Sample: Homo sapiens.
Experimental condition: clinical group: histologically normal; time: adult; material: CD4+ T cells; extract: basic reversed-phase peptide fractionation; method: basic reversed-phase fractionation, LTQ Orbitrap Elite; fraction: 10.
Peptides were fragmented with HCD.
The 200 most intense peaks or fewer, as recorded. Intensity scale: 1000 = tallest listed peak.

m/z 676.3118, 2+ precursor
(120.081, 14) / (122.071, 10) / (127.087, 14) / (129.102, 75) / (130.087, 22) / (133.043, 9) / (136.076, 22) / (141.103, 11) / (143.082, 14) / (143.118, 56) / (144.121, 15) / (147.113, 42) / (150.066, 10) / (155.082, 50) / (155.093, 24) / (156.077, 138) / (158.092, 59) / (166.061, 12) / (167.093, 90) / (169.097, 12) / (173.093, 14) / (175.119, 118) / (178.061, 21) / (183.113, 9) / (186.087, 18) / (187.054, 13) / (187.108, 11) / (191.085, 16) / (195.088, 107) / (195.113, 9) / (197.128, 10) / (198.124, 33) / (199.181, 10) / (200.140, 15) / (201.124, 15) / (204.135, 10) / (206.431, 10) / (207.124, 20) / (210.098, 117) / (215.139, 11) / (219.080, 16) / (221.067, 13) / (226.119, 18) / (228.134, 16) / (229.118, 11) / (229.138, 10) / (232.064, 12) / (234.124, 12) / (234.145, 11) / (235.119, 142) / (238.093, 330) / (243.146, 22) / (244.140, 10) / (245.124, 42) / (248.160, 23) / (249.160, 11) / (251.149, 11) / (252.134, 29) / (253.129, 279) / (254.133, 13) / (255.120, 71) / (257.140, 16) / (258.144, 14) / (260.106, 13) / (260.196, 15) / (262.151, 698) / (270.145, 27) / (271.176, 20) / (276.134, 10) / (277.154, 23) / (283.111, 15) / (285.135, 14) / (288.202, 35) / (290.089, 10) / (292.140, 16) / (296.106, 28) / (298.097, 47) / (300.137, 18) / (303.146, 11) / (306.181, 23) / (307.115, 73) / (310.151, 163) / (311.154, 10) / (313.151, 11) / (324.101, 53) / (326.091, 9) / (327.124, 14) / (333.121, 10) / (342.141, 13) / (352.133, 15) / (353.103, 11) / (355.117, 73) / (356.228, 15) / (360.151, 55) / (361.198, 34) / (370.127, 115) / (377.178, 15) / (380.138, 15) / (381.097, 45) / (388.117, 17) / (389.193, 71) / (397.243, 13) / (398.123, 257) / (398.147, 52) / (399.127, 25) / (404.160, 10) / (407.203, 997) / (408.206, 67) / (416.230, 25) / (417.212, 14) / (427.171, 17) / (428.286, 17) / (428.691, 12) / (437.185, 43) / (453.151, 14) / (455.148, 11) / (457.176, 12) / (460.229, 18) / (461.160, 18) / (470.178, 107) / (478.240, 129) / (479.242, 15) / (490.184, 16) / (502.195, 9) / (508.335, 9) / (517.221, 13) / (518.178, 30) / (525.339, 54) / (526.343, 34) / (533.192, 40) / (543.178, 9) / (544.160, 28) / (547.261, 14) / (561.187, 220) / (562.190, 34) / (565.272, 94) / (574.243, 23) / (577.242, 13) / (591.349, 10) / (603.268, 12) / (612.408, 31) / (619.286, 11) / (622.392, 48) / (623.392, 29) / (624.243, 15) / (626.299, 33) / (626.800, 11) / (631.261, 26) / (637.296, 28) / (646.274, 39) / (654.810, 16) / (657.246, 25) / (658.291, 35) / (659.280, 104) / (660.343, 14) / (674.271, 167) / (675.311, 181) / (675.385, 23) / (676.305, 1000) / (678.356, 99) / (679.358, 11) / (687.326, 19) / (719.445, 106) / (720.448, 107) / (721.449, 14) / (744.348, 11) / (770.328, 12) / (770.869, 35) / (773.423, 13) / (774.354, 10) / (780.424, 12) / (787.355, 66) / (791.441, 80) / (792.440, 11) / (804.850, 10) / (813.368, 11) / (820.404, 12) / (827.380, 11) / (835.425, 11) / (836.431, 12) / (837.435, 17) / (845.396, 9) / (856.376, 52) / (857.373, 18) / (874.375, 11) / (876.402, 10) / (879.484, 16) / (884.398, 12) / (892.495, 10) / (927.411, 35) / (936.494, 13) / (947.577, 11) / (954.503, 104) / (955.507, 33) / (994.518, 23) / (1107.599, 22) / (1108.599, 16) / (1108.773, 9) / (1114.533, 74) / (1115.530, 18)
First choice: [Carbamyl]-GHC[Carbamidomethyl]YLLSAPGPH [99%]
Elemental formula: C59H86N18O17S; Error: -3.6 ppm; Bonds covered: 11 of 11; Protein match: GTPase IMAP family member 1 (GIMAP1, Q8WWP7); Residues: 102-113; Protein's organism: Homo sapiens; Order taken from the database: none
Interpreted peaks: 127.087 int. PG-CO, 133.043 imm C(cam), 136.076 imm Y, 141.103 int. AP-CO, 155.082 int. PG, 156.077 y1, 169.097 int. AP, 183.113 int. LS-H2O, 201.124 int. LS, 210.098 a2, 226.119 int. APG, 235.119 y2-H2O, 238.093 b2, 249.160 int. YL-CO, 252.134 int. PGP, 253.129 y2, 254.133 y2 iso1, 277.154 int. YL, 292.140 y3-H2O, 296.106 int. C[Carbamidomethyl]Y-CO, 298.097 int. HC[Carbamidomethyl], 310.151 y3, 311.154 y3 iso1, 313.151 int. SAPG, 324.101 int. C[Carbamidomethyl]Y, 370.127 a3, 389.193 y4-H2O, 398.123 b3, 399.127 b3 iso1, 407.203 y4, 408.206 y4 iso1, 428.691 b7-H2O++, 437.185 int. C[Carbamidomethyl]YL, 461.160 int. HC[Carbamidomethyl]Y, 478.240 y5, 479.242 y5 iso1, 533.192 a4, 543.178 b4-H2O, 547.261 y6-H2O, 561.187 b4, 562.190 b4 iso1, 565.272 y6, 574.243 int. HC[Carbamidomethyl]YL, 626.299 y11++, 626.800 y11++ iso1, 646.274 a5, 660.343 y7-H2O, 674.271 b5, 678.356 y7, 679.358 y7 iso1, 773.423 y8-H2O, 787.355 b6, 791.441 y8, 792.440 y8 iso1, 856.376 b7-H2O, 857.373 b7-H2O iso1, 927.411 b8-H2O, 936.494 y9-H2O, 954.503 y9, 955.507 y9 iso1, 1114.533 y10, 1115.530 y10 iso1